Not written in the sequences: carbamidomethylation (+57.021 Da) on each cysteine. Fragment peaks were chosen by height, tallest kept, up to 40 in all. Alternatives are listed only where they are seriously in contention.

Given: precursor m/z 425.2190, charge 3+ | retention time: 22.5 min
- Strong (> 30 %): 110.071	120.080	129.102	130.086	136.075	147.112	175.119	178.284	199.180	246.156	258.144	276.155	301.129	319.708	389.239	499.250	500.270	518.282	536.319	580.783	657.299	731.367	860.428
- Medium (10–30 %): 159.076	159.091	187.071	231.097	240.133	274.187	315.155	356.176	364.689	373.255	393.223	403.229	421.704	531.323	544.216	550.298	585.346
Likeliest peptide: LYHNEVEIEK
Assignment confidence: very strong, 99%
Mods: none | Error: +0.1 ppm | Matched intensity: 54% | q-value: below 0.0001 | Source protein: Structural maintenance of chromosomes protein 1A (SMC1A, Q14683) | Taxon: Homo sapiens | Observed mass: 1272.635 Da | Order not fixed by the main ion series: N4-E5
Assignments: 136.075 (immonium Y), 129.102 (y1-H2O), 110.071 (immonium H), 147.112 (y1), 657.299 (b5), 258.144 (y2-H2O), 301.129 (internal-YH), 518.282 (y4), 860.428 (y7), 276.155 (y2), 499.250 (y8²⁺), 500.270 (y4-H2O), 130.086 (y1-NH3), 580.783 (y9²⁺), 389.239 (y3), 544.216 (internal-YHNE)

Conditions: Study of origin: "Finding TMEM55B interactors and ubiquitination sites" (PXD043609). The biological material was derived from Homo sapiens. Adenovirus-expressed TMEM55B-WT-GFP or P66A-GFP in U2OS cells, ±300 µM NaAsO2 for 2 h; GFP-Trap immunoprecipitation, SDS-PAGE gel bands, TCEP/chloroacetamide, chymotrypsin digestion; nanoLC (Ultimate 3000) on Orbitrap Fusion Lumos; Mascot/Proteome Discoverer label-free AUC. Sample conditions: strain: U2OS; material: cells; genotype: overexpression of TMEM55B-GFP; extract: GFP immunoprecipitation, gel bands. Mass spectrometer: Orbitrap Fusion Lumos. Fragmentation method: HCD.